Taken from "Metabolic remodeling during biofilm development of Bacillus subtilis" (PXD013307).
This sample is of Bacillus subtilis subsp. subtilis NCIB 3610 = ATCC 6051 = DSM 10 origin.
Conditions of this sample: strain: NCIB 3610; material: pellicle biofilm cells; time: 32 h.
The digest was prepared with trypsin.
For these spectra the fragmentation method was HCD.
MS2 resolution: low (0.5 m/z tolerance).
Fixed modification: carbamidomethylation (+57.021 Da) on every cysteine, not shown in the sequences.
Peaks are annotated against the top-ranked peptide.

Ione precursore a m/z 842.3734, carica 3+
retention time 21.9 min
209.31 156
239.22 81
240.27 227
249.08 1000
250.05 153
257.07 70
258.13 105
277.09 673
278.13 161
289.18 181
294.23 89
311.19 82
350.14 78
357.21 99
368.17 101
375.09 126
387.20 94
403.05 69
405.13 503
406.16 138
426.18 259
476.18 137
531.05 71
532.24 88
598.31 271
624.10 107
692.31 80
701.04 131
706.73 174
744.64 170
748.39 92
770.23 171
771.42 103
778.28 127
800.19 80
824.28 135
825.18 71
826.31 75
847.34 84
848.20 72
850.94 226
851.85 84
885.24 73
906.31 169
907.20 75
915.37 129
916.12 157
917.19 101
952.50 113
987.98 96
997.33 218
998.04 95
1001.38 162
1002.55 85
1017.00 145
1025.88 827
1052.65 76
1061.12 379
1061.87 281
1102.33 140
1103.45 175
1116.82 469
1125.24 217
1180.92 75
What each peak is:
a2 249.08
y20^2 1025.88
b2 277.09
b3 405.13
y21^2 1061.12
y6 598.31
y4 426.18
y17^2 850.94
y22^2 1125.24
y3 289.18
y8 or b22^3 770.23
y10 1001.38
y11 1102.33
b3 iso1 406.16
b4 476.18
y18^2 915.37
y7^2 357.21
b3-H2O 387.20
y10 iso1 1002.55
y16^2 800.19
Assignment: FEQAGYETSTHATTCAGDATHAAK, confident
PTMs: only the fixed ones
Chemical formula: C105H157N31O40S
Theoretical neutral mass: 2524.0925 Da
Precursor error: +2.3 ppm
Intensity explained: 51%
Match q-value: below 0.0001
From protein: Diacylglycerol kinase (dagK, O31502)
Position in protein: 28-51
Taxon: Bacillus subtilis
Residues whose order the peaks leave open: F1-E2, G5-Y6, S9-T13, C15-G17, A19-T20, A22-K24